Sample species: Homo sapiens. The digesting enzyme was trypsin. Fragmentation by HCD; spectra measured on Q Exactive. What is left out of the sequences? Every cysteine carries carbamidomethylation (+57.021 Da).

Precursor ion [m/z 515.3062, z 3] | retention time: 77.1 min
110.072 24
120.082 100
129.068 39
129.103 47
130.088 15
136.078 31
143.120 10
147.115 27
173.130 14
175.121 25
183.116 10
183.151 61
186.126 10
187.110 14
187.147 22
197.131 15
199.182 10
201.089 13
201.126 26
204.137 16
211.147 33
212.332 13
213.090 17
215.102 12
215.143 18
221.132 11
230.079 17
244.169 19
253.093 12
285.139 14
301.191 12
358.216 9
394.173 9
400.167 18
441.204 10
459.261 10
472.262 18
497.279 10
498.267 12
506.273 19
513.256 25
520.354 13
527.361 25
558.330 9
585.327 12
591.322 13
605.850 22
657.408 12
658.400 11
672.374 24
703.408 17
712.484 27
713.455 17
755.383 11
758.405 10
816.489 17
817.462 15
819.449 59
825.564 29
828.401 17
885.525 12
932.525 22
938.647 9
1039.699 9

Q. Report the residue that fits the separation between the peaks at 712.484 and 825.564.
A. The gap comes to 113.080. The residue that fits is leucine or isoleucine (L/I), residue mass 113.084.

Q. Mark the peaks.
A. 147.115 (y1 +K), 204.137 (y2 +G), 527.361 (y5 +PLL), 712.484 (y7 +GK), 825.564 (y8 +L), 938.647 (y9 +L), 1039.699 (y10 +T), 520.354 (y10++), 129.068 (b2 +GA), 129.103 (y1-H2O), 130.088 (y1-NH3), 186.126 (y2-H2O), 187.110 (y2-NH3), 120.082 (Imm-F)

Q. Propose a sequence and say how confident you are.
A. GADNFTLLGKPLLGK
Chance of being right: 0.99